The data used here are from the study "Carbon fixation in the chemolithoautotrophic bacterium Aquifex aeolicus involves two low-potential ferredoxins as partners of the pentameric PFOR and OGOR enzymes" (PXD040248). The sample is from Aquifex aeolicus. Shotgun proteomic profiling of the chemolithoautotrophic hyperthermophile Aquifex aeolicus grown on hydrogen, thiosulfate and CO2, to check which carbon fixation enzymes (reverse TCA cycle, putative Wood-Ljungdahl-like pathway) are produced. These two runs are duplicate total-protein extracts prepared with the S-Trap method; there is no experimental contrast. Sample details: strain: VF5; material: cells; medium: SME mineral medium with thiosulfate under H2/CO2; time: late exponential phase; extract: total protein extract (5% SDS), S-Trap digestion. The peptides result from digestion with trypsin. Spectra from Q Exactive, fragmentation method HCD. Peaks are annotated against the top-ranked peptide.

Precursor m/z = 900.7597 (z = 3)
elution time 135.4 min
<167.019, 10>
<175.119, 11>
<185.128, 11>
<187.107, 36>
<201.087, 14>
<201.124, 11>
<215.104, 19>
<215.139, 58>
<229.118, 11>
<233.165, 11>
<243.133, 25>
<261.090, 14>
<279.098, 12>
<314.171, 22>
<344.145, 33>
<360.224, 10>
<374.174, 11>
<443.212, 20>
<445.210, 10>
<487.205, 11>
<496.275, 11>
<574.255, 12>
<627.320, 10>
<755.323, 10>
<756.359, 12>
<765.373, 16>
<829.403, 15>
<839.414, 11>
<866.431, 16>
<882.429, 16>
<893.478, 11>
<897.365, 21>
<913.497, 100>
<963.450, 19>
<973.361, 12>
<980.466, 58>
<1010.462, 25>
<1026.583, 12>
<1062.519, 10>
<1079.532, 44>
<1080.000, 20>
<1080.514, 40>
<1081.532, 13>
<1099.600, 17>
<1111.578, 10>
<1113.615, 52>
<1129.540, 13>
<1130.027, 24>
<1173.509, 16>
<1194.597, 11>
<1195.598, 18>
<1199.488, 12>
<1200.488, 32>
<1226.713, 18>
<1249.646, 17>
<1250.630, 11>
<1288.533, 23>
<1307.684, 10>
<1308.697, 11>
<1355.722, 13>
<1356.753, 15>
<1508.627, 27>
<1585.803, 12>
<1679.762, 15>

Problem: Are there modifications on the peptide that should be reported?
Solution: No, nothing to report.

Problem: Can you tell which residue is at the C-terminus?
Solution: K = lysine.

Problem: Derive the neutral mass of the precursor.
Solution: The calculation (m/z − 1.00728) × 3 returns 2699.257 Da.

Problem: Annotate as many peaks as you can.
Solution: 360.224 = y_3 +NVK, 765.373 = y_6 +EEF, 866.431 = y_7 +T, 980.466 = y_8 +N, 1079.532 = y_9 +V, 1249.646 = y_11 +GL, 897.365 = b_8, 1010.462 = b_9 +L, 1173.509 = b_10 +Y, 1288.533 = b_11 +D, 1508.627 = b_13 +YG, 963.450 = y_8-NH3, 1062.519 = y_9-NH3, 314.171 = int(EAL)

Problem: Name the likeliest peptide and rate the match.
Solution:
* DPSHPYEALYDYGLVNTEEFNVK (prob. 90%)

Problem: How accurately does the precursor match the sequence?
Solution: The m/z should be 900.7537 in theory, so the error is +6.7 ppm.